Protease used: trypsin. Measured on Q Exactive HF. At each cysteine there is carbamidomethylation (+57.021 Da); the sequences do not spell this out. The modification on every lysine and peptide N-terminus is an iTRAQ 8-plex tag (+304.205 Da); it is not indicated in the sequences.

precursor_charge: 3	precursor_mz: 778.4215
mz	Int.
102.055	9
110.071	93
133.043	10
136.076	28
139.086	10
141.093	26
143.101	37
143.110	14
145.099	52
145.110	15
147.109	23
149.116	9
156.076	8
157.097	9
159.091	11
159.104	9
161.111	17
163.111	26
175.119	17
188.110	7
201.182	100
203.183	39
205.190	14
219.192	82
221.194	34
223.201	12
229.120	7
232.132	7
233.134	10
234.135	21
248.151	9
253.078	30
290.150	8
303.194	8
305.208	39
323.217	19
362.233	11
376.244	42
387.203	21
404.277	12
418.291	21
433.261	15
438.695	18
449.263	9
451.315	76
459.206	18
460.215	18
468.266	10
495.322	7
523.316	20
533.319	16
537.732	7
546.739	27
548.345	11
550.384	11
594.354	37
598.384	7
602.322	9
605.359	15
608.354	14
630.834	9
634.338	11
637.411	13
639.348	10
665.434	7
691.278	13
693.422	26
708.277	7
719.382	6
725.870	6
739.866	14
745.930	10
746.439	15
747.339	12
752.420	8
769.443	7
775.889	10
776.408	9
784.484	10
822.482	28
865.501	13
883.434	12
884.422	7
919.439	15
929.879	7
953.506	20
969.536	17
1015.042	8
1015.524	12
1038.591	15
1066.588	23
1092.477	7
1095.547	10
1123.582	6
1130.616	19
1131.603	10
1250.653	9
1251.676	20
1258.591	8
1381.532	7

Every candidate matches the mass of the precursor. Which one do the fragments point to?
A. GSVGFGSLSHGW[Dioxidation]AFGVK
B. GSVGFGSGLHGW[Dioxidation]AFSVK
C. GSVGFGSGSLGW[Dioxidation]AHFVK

B

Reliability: 90%
Interpreted peaks: 451.315 y1, 550.384 y2, 637.411 y3, 784.484 y4, 1130.616 y7, 634.338 y8^2, 719.382 y10^2, 362.233 b1, 449.263 b2, 605.359 b4, 752.420 b5, 953.506 b8, 1066.588 b9, 602.322 b10^2, 630.834 b11^2, 739.866 b12^2, 1250.653 y8-NH3, 883.434 b15-H2O^2, 1038.591 a9, 110.071 immonium H, 159.091 immonium W